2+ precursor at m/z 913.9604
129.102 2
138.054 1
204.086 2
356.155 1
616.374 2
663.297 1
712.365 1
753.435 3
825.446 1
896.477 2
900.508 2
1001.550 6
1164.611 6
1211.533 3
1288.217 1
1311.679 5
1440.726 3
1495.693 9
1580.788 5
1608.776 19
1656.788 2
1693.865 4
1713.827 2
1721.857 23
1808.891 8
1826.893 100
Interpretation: IGSEEFYTFHRQLIS (confidence 99%)
Calculated mass: 1825.8999 Da; Cleavages seen: 12 of 14; From protein: UDP-glucose ceramide glucosyltransferase-like 1 (UGGT1, A0AAA9TE87); Stretches of unproven order: S3-E4, R11-Q12
Annotation: 616.374 -> y5 | 663.297 -> b6 | 753.435 -> y6 | 900.508 -> y7 | 1001.550 -> y8 | 1164.611 -> y9 | 1211.533 -> b10 | 1311.679 -> y10 | 1440.726 -> y11 | 1495.693 -> b12 | 1580.788 -> a13 | 1608.776 -> b13 | 1656.788 -> y13 | 1693.865 -> a14 | 1713.827 -> y14 | 1721.857 -> b14 | 1826.893 -> precursor

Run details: The sample is from Bos taurus. Note that the peptides were measured with no protease digestion.